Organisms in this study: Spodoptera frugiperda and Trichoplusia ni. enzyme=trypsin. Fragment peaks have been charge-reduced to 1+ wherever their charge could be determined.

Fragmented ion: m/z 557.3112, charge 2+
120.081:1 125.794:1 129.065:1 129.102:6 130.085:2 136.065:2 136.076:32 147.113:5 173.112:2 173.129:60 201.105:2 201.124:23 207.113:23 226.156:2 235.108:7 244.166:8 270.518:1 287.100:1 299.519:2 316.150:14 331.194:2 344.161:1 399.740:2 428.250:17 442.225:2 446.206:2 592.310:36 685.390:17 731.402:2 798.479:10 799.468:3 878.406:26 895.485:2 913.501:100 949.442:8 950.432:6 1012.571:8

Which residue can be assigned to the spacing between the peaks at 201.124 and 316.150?
A residue mass of 115.027, that of aspartate (D), matches the observed gap of 115.026.

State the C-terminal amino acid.
Lysine, K.

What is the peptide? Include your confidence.
TVDIEKPSPK
Estimated probability: 0.99

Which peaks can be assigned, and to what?
147.113	y1 +K
244.166	y2 +P
331.194	y3 +S
428.250	y4 +P
685.390	y6 +EK
798.479	y7 +I
399.740	y7++
913.501	y8 +D
1012.571	y9 +V
201.124	b2 +TV
316.150	b3 +D
129.102	y1-H2O
130.085	y1-NH3
226.156	y2-H2O
895.485	y8-H2O
173.129	a2

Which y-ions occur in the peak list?
y1, y2, y3, y4, y6, y7, y8 and y9.

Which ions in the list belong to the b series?
b2 and b3.

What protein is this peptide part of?
Serine/arginine repetitive matrix protein 2-like (LOC113508830, A0A7E5X5N9, Trichoplusia ni), residues 1227 to 1236.